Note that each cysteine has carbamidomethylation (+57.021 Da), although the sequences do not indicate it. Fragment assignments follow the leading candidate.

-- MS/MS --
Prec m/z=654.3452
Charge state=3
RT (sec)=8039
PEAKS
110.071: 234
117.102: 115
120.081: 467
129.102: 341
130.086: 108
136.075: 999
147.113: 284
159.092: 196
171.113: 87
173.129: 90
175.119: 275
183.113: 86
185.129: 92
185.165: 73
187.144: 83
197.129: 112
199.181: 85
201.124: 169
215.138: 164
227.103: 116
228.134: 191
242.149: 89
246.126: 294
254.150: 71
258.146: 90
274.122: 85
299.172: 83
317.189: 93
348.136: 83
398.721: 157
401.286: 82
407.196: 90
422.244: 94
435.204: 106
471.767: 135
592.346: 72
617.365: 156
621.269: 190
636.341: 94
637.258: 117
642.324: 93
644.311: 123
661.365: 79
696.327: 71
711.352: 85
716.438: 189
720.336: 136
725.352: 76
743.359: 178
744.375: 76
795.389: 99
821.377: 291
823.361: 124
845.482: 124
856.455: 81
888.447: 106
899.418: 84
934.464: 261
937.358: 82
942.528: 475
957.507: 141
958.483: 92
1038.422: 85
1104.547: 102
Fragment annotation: 175.119 y1, 401.286 y3, 617.365 y5, 716.438 y6, 845.482 y7, 942.528 y8, 471.767 y8^2, 743.359 b7, 725.352 b7-H2O, 258.146 a3, 299.172 int(GIQ), 136.075 immonium Y
Rank 1: DGIQLSEYLPEVTDLLR - 90%
Modified residues: none
Monoisotopic mass: 1960.0153 Da
Precursor mass error: -0.8 ppm
Explained intensity: 29%
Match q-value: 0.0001
Source protein: Nuclear pore complex protein Nup133 (Nup133, Q8R0G9)
Organism: Mus musculus
Measured neutral mass: 1960.014 Da
Probable second peptide in the scan: QMAEIAVNAVLTVADMER (3+, m/z 654.33): 435.204 y3, 621.269 y5, 644.311 b6, 720.336 y6, 934.464 y8

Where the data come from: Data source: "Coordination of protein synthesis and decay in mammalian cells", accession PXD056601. Organism: Mus musculus. Enzyme: trypsin. Mass spectrometer Orbitrap Exploris 480, fragmentation HCD.